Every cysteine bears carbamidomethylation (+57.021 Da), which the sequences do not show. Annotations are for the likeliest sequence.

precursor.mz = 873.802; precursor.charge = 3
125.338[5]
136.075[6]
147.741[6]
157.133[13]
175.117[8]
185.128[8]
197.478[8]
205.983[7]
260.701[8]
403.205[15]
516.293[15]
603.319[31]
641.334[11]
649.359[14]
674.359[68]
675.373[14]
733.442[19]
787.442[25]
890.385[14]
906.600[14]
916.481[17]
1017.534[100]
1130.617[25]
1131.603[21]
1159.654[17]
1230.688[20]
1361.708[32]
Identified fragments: 175.117: y(1) +R, 403.205: y(3) +NN, 516.293: y(4) +I, 603.319: y(5) +S, 674.359: y(6) +A, 787.442: y(7) +I, 916.481: y(8) +E, 1017.534: y(9) +T, 1130.617: y(10) +I, 185.128: b(2) +AL, 733.442: b(8), 1159.654: b(12), 1230.688: b(13) +A, 1361.708: b(14) +M, 157.133: a(2)
Peptide call: ALGGALIHPSLEAMQITEIASINNR
How sure: 99%
PTMs: none; Formula: C113H191N33O36S; Share of listed intensity explained: 76%; Bonds covered: 14 of 24; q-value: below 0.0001; Source protein: NAD kinase (nadK, P65776); Protein's organism: Staphylococcus aureus; Order not shown by the fragments: A1-L2, G3-H8, P9-E12

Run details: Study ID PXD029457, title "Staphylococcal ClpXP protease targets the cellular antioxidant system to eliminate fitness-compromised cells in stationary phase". This one is from Staphylococcus aureus. Enzyme used for proteolysis: trypsin. For these measurements the instrument was Orbitrap Fusion Lumos.